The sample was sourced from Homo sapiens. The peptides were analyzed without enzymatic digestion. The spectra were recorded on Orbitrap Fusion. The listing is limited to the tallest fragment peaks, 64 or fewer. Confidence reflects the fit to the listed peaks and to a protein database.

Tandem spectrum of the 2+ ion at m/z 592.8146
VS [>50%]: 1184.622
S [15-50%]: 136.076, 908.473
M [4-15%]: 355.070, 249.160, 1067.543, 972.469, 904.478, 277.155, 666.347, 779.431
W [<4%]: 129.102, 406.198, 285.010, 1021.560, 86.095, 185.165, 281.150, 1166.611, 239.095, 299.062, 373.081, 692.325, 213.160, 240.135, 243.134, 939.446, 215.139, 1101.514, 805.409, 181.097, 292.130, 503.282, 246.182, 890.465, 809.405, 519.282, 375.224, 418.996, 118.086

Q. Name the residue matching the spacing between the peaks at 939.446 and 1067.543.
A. Subtraction gives 128.097, which matches the residue mass of lysine (K) (128.095).

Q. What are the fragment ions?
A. 118.086 is y1 +V, 246.182 is y2 +K, 375.224 is y3 +E, 503.282 is y4 +Q, 666.347 is y5 +Y, 779.431 is y6 +I, 908.473 is y7 +E, 1021.560 is y8 +L, 277.155 is b2 +YL, 406.198 is b3 +E, 519.282 is b4 +I, 939.446 is b7 +YQE, 1067.543 is b8 +K, 890.465 is y7-18, 249.160 is a2, 1184.622 is precursor, 86.095 is L/I immonium, 136.076 is Y immonium

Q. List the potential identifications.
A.
  YLEIYQEKV | 99%

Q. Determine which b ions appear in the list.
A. b2, b3, b4, b7 and b8.

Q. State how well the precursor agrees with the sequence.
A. The m/z should be 592.8135 in theory, so the error is +1.8 ppm.

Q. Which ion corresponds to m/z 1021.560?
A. m/z 1021.560 is assigned as y8, that is, the last 8 residues (LEIYQEKV), charge 1+.